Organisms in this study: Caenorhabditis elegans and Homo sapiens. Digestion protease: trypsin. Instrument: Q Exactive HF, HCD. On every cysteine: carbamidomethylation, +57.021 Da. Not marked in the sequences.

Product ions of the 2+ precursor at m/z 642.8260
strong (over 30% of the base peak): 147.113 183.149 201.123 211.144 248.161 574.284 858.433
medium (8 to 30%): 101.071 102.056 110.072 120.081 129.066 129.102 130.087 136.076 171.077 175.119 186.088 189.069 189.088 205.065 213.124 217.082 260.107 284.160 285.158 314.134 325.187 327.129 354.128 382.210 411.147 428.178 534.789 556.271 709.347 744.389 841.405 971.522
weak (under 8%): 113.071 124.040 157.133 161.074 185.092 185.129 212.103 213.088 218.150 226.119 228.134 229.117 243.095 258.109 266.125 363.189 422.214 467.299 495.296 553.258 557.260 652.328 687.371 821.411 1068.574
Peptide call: TDPINGLPNDTK
Confidence in the match: 0.99
Mods: none; Monoisotopic mass: 1283.6357 Da; Matched intensity: 49%; Cleavages seen: 9 of 11; From protein: Calcium-transporting ATPase (mca-2, O76833); Neutral mass: 1283.637 Da
Marked peaks:
129.102 y1-H2O
130.087 y1-NH3
147.113 y1
189.088 a2
217.082 b2
248.161 y2
285.158 int ING
314.134 b3
325.187 int PIN
327.129 int PND
363.189 y3
382.210 int PING
428.178 int PNDT
495.296 int PINGL
534.789 y10++
556.271 y5-H2O
557.260 y5-NH3
574.284 y5
687.371 y6
744.389 y7
841.405 y8-NH3
858.433 y8
971.522 y9
1068.574 y10